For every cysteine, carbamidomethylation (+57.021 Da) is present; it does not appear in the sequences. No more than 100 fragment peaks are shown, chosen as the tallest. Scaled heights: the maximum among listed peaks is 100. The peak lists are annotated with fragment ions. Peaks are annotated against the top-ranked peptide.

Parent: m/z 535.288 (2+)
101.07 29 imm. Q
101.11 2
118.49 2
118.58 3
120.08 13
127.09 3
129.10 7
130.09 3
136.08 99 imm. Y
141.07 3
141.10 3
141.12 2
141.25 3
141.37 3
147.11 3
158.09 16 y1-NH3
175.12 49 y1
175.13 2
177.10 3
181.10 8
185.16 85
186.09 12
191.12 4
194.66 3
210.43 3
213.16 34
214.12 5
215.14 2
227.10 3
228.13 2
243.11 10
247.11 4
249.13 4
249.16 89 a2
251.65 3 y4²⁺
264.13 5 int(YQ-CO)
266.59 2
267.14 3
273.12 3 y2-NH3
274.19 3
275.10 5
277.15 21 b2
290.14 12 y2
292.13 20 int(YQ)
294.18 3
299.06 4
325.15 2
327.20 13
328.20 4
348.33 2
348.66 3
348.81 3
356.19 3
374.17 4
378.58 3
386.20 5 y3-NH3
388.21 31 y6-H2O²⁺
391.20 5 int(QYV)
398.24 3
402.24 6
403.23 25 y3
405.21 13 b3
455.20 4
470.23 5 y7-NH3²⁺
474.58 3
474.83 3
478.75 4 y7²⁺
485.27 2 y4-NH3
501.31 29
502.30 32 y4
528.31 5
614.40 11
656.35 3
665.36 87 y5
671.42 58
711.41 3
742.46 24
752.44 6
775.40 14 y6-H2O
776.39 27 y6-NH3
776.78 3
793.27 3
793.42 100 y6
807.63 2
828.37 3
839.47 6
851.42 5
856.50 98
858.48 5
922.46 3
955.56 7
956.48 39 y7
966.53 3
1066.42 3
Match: IYQYVLDR [99%]
Modifications: none; Molecular formula: C50H76N12O14; Share of listed intensity explained: 55%; Measured neutral mass: 1068.561 Da; Order taken from the database: none
Likely co-fragmented peptide: LVNAGIVQVR, 2+, precursor 534.83. Ions: b2 213.16, y2 274.19, b3 327.20, b4 398.24, y3 402.24, y4 501.31, y5 614.40, y6 671.42, y7 742.46, y8 856.50

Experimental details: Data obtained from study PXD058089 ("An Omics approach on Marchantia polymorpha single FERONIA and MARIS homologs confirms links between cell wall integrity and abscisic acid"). The sample comes from Marchantia polymorpha. Sample details: run type: fraction series; material: thallus with rhizoids; pooled conditions: Tak-1, Tak-2, Mpfer-1, Mpmri-1; extract: strong cation exchange fractionation; fraction: SCX fraction 8. Digestion enzyme: trypsin. Acquired on Q Exactive Plus with HCD.